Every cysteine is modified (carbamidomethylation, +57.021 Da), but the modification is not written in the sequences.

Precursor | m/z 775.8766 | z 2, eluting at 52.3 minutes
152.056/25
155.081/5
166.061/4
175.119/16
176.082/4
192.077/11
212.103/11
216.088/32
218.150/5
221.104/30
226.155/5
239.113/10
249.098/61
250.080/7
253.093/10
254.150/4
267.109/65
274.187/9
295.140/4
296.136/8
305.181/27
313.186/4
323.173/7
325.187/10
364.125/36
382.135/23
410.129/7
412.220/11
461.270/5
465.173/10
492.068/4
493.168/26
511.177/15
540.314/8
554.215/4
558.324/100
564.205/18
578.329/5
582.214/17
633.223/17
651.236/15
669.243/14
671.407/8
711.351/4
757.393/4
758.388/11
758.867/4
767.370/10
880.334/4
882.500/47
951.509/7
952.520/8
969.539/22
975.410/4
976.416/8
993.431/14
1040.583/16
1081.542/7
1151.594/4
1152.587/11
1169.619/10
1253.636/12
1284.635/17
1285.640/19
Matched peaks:
218.15	y2
305.18	y3
461.27	y5
558.32	y6
671.41	y7
882.50	y9
969.54	y10
1040.58	y11
1169.62	y12
1284.64	y13
711.35	y14²⁺
267.11	b2
382.14	b3
511.18	b4
582.21	b5
669.24	b6
880.33	b8
993.43	b9
540.31	y6-H2O
952.52	y10-NH3
1151.59	y12-H2O
1152.59	y12-NH3
249.10	b2-H2O
364.13	b3-H2O
493.17	b4-H2O
564.21	b5-H2O
651.24	b6-H2O
975.41	b9-H2O
239.11	a2
554.22	a5
767.37	precursor-NH3²⁺
155.08	internal PG
212.10	internal PN
253.09	internal HD
254.15	internal PGV
325.19	internal PNL
412.22	internal SPNL
578.33	internal PNLPGV
1285.64	y13 iso1
Match: EHDEASPNLPGVSAK (0.99)
Mods: none | Formula: C65H103N19O25 | Precursor mass error: +0.9 ppm | Bond coverage: 11 of 14 | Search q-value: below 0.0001 | Source protein: Peptide deformylase-like (def-1, Q5LNI7) | Protein's organism: Ruegeria pomeroyi | Observed mass: 1549.739 Da

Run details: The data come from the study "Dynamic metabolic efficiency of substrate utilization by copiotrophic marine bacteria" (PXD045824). The study's record names Alteromonas macleodii and Ruegeria pomeroyi DSS-3. Sample conditions: strain: DSS-3; material: cells; medium: glucose + acetate. Protease used: trypsin. Run on Orbitrap Fusion.